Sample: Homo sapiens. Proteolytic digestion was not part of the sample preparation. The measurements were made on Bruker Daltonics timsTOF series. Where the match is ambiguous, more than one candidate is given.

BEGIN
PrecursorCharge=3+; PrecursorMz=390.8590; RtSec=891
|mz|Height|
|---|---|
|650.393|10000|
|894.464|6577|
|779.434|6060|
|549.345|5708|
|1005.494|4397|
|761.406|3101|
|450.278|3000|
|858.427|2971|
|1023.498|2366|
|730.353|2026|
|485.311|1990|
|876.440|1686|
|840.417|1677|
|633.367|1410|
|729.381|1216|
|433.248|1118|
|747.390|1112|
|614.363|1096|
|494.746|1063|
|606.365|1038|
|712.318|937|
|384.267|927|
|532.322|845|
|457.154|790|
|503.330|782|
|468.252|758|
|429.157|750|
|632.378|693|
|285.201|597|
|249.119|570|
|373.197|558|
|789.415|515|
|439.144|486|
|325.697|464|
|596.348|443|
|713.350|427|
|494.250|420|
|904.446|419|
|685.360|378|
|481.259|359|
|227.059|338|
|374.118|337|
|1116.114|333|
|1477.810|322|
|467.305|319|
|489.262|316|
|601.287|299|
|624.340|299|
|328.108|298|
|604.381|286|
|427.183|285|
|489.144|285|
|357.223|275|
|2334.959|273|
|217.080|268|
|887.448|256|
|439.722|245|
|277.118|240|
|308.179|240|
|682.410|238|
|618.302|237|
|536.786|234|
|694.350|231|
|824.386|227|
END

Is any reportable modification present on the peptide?
No, nothing to report.

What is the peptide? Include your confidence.
FEDETVRKF
Probability: 99%

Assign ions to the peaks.
450.278 is y3 +RKF; 549.345 is y4 +V; 650.393 is y5 +T; 325.697 is y5++; 779.434 is y6 +E; 894.464 is y7 +D; 1023.498 is y8 +E; 277.118 is b2 +FE; 1005.494 is b8; 433.248 is y3-NH3; 532.322 is y4-NH3; 632.378 is y5-H2O; 633.367 is y5-NH3; 876.440 is y7-H2O; 494.250 is b8-H2O++; 494.746 is b8-NH3++; 249.119 is a2; 285.201 is RK internal; 357.223 is TVR internal; 374.118 is EDE internal; 384.267 is VRK internal; 485.311 is TVRK internal